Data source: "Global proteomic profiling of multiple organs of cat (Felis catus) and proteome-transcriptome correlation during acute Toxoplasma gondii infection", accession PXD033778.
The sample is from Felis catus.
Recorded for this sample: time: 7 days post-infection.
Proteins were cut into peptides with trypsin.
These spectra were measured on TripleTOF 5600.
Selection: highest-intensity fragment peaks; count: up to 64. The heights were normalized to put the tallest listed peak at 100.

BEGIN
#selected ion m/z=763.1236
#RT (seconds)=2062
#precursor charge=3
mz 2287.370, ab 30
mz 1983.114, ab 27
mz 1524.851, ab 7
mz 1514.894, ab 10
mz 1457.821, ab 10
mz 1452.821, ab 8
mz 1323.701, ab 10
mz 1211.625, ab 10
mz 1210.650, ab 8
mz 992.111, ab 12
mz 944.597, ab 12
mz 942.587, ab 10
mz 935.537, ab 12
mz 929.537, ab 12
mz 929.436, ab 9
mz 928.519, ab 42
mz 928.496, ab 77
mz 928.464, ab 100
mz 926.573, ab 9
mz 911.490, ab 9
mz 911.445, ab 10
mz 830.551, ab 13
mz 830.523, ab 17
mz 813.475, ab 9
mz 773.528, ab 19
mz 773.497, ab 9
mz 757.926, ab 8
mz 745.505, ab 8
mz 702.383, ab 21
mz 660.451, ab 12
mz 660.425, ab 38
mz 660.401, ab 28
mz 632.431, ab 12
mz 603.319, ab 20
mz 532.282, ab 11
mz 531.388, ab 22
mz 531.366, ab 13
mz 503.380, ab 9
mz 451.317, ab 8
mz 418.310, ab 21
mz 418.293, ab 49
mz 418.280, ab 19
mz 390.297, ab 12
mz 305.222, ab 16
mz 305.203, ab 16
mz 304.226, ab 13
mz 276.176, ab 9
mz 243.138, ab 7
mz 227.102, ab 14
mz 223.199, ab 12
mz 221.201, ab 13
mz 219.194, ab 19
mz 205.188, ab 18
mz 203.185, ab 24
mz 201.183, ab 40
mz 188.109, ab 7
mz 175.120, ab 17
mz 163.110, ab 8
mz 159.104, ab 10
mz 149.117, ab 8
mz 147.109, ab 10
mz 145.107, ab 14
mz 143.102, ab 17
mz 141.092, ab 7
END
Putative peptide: (itraq8)-LLELGPK(itraq8)PEVAQQTR
Conf.: 99%
Alternative assignments: -
Mods: an iTRAQ 8-plex tag on the N-terminus and an iTRAQ 8-plex tag on K7; Formula: C88[13C]14H175N27[15N]2O29; Precursor mass error: -1.4 ppm; Bond coverage: 11 of 14; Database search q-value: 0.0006; Protein match: Coatomer subunit alpha (COPA, A0ABI7WVH3); Species: Felis catus
Fragment annotation:
* 928.496 = y8
* 418.293 = b1
* 660.425 = b3
* 531.388 = b2
* 702.383 = y6
* 603.319 = y5
* 830.523 = b5
* 175.120 = y1
* 390.297 = a1
* 935.537 = y14++
* 632.431 = a3
* 532.282 = y4
* 911.445 = y8-NH3
* 1457.821 = y10
* 942.587 = b12++
* 503.380 = a2
* 773.497 = b4
* 745.505 = a4
* 757.926 = y11++